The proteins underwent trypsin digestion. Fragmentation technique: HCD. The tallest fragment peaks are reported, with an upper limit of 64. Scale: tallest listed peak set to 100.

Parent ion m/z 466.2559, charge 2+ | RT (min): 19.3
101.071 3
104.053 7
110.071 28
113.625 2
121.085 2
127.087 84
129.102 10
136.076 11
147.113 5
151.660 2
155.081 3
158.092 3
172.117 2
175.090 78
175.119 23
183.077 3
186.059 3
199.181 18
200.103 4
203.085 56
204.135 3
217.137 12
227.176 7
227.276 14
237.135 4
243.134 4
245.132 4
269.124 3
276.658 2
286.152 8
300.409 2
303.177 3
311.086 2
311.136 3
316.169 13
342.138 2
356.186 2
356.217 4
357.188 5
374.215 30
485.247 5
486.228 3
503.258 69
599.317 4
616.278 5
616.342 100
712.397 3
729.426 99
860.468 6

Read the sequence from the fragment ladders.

A precursor at m/z 466.2559 with charge 2+ means a neutral mass of 930.497 Da.

y series (read from the C-terminus; start 19.018, water plus a proton):
y1 175.119: +156.101 = R
y2 303.177: +128.058 = Q
y3 374.215: +71.038 = A
y4 503.258: +129.043 = E
y5 616.342: +113.084 = L/I
y6 729.426: +113.084 = L/I
y7 860.468: +131.042 = M
From the last y ion to the whole peptide (MH+): 71.04 = A

Start at 1.007 (a proton) and follow the b series from the N-terminus:
b2 203.085: +202.078 = a gap that fits A + M, or C + V, or D + S, or T + T (order open)
b3 316.169: +113.084 = L/I

So the match is AMLLEAQR, and its mass works out to 930.496 Da. Caveat: nothing in these steps tells L from I.

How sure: almost certain, 99%
Fragment ions: 101.071 -> immonium Q, 104.053 -> immonium M, 158.092 -> y1-NH3, 175.090 -> a2, 175.119 -> y1, 199.181 -> internal LL-CO, 200.103 -> internal AQ, 203.085 -> b2, 217.137 -> internal ML-CO, 227.176 -> internal LL, 243.134 -> internal LE, 245.132 -> internal ML, 286.152 -> y2-NH3, 303.177 -> y2, 316.169 -> b3, 356.217 -> internal LLE, 357.188 -> y3-NH3, 374.215 -> y3, 485.247 -> y4-H2O, 486.228 -> y4-NH3, 503.258 -> y4, 599.317 -> y5-NH3, 616.342 -> y5, 712.397 -> y6-NH3, 729.426 -> y6, 860.468 -> y7